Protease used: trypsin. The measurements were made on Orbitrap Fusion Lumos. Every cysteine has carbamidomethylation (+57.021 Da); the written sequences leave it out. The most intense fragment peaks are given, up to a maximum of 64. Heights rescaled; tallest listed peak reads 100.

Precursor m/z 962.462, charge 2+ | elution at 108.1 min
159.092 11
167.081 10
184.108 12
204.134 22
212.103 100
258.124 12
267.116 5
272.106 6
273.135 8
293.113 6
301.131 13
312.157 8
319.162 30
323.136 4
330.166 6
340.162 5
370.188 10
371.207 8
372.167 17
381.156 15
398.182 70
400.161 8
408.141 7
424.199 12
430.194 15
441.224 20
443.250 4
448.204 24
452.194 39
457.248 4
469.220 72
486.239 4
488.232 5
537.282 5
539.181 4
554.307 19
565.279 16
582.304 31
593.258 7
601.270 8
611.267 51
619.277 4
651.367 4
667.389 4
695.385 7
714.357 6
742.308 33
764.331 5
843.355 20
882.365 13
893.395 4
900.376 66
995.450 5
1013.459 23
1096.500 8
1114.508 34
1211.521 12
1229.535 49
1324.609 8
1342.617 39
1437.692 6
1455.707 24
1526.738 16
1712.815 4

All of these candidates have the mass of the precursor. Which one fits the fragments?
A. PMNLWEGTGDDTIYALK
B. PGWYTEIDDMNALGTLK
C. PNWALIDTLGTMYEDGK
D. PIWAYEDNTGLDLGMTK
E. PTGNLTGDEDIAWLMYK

Answer: C
How many b and y ions does each candidate match? 0 for A, 0 for B, 19 for C, 0 for D and 2 for E.

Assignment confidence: high
Other candidates: NPWALIDTLGTMYEDGK, very low
Annotation (first sequence): 212.10: b2 | 469.22: b4 | 398.18: b3 | 900.38: y8 | 611.27: y5 | 1229.54: y11 | 1342.62: y12 | 452.19: b4-NH3 | 1114.51: y10 | 742.31: y6 | 582.30: b5 | 319.16: y3 | 1455.71: y13 | 448.20: y4 | 1013.46: y9 | 204.13: y2 | 843.36: y7 | 441.22: a4 | 554.31: a5 | 372.17: int. NWA | 565.28: b5-NH3 | 1526.74: y14 | 381.16: b3-NH3 | 430.19: y4-H2O | 301.13: int. NW | 882.37: y8-H2O | 258.12: int. WA | 1211.52: y11-H2O | 184.11: a2 | 159.09: imm. W | 370.19: a3 | 312.16: int. IDT-H2O | 1324.61: y12-H2O | 273.14: int. NW-CO | 1096.50: y10-H2O | 371.21: int. WAL | 695.39: b6 | 593.26: y5-H2O | 408.14: int. YED | 330.17: int. IDT | 1437.69: y13-H2O | 293.11: int. YE | 995.45: y9-H2O | 443.25: int. LIDT | 1712.82: y15 | 539.18: int. MYED | 667.39: a6